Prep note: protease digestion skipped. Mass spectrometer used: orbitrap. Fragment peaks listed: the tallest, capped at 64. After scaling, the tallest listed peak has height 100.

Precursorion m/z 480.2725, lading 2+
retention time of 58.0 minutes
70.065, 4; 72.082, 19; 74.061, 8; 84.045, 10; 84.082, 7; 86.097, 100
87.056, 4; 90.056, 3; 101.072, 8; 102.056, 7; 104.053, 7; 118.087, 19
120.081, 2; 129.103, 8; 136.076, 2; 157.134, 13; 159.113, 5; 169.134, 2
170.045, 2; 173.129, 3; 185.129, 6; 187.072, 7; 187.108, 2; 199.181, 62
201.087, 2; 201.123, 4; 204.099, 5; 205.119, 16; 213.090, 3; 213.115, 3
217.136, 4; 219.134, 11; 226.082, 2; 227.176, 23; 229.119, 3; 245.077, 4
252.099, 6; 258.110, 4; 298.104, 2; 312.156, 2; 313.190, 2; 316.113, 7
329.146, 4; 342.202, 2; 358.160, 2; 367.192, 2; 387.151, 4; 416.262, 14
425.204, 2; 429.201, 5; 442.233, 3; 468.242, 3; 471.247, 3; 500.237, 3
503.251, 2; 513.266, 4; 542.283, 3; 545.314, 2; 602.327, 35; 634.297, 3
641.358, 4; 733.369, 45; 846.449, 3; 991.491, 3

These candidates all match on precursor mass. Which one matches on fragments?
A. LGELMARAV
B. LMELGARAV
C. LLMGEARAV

Option: C; peptide: LLMGEARAV.

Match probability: 99%
Assignments:
Imm-V	72.082
Imm-E-18	84.045
Imm-L/I	86.097
Imm-E	102.056
Imm-M	104.053
y1	118.087
int. GE	187.072
a2	199.181
int. EA	201.087
b2	227.176
int. GEA	258.110
y7^2	367.192
y4	416.262
y6	602.327
y7	733.369
y8	846.449